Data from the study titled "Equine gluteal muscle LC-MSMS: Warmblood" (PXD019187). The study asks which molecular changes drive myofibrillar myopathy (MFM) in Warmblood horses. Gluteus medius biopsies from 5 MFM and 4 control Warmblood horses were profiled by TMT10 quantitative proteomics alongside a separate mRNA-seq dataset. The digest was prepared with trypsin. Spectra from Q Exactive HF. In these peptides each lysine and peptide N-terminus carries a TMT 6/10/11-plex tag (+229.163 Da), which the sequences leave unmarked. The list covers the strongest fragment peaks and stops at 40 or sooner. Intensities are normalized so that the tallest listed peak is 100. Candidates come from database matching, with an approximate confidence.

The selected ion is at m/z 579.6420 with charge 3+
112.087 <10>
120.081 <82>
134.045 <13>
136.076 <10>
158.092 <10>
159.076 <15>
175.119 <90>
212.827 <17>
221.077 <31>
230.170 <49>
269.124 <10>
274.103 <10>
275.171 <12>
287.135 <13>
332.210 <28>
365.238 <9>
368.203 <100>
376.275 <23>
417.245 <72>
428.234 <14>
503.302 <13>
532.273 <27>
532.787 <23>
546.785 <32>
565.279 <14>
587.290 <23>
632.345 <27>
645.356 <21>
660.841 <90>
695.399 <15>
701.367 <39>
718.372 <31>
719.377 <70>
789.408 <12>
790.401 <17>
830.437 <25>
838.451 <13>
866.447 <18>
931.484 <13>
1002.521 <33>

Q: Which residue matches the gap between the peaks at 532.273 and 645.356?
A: The spacing comes out at 113.083. That corresponds to leucine or isoleucine (L/I), residue mass 113.084.

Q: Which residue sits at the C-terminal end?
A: Arginine (R)

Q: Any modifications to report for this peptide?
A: No, none to report.

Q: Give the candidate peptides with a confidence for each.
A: YRADATGQLDLER
Reliability: 0.99

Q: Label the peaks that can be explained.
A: R-NH3 immonium = 112.087, Y immonium = 136.076, y1-NH3 = 158.092, int. TG = 159.076, y1 = 175.119, whole tag = 230.170, b2++ = 275.171, y2-NH3 = 287.135, a1 = 365.238, b4++ = 368.203, y3 = 417.245, y4 = 532.273, b8++ = 546.785, y5 = 645.356, b10++ = 660.841, b4-NH3 = 718.372, b5-NH3 = 789.408, y7 = 830.437, y8 = 931.484, y9 = 1002.521